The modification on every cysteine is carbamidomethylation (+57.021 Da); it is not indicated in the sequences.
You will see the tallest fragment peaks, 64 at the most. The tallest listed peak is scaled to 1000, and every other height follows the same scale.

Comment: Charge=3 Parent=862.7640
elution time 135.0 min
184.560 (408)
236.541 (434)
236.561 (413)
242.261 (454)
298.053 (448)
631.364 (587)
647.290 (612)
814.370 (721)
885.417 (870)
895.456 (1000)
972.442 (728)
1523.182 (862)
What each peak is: 895.456: y8 | 814.370: b6 | 885.417: b7 | 972.442: b8 | 647.290: b11(2+)
Suggested sequence: [+43.0058]-VEHYEIASYGTLATLAEQLGYSK
Chance of being right: 30%
Other candidates: another sequence or form, probability 70%
Measured neutral mass: 2585.270 Da

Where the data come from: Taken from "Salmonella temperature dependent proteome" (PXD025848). The sample derives from Salmonella enterica subsp. enterica serovar Typhimurium str. 14028S. Enzymatic digestion was performed using trypsin. Acquired on Q Exactive.